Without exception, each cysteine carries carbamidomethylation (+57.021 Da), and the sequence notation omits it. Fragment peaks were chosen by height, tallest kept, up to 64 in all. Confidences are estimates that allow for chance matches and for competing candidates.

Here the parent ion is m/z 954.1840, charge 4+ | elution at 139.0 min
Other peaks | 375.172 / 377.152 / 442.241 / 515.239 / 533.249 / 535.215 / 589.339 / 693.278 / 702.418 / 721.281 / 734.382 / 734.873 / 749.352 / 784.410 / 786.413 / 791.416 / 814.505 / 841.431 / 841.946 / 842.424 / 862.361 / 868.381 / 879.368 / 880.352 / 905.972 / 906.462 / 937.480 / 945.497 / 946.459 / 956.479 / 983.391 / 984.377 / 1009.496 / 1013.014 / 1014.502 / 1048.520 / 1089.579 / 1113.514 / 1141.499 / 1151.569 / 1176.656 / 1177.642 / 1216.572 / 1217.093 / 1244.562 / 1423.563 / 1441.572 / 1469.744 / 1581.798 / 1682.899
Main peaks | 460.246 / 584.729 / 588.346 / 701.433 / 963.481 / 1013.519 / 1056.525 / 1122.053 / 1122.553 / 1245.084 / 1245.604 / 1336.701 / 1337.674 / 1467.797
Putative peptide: SAPNYCGEFDNAGGMMSVDETLMCSFQILKPSEK
Match confidence: 90%
Calculated mass: 3812.6500 Da; Precursor mass error: +14.9 ppm; Backbone bonds with an ion: 16 of 33; From protein: Serine/threonine-protein phosphatase PP1-beta catalytic subunit (PPP1CB, P62140); Position in protein: 267-300; Organism: Homo sapiens; Cleavage: one end was not made by the enzyme
Interpreted peaks: {"375.172": "internal PNY", "377.152": "internal FDN", "442.241": "y4-H2O", "460.246": "y4", "515.239": "b5-H2O", "533.249": "b5", "588.346": "y5", "693.278": "b6", "701.433": "y6", "734.382": "y12(2+)", "814.505": "y7", "841.431": "y14(2+)", "905.972": "y15(2+)", "963.481": "y16(2+)", "1013.014": "y17(2+)", "1013.519": "y17(2+)+i", "1056.525": "y18(2+)", "1113.514": "y19-NH3(2+)", "1122.053": "y19(2+)", "1122.553": "y19(2+)+i", "1176.656": "y10", "1244.562": "y22(2+)", "1336.701": "y11", "1423.563": "b14-NH3"}

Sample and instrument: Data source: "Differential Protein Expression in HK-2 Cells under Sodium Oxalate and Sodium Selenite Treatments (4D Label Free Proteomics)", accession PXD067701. Taxon: Homo sapiens. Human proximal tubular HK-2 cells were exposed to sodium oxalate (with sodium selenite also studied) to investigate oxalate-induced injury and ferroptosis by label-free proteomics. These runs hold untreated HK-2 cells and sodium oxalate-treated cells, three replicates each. The sample: strain: HK-2; material: cells; treatment: sodium oxalate. Cleavage enzyme: trypsin. Recorded with HCD fragmentation (instrument: Q Exactive).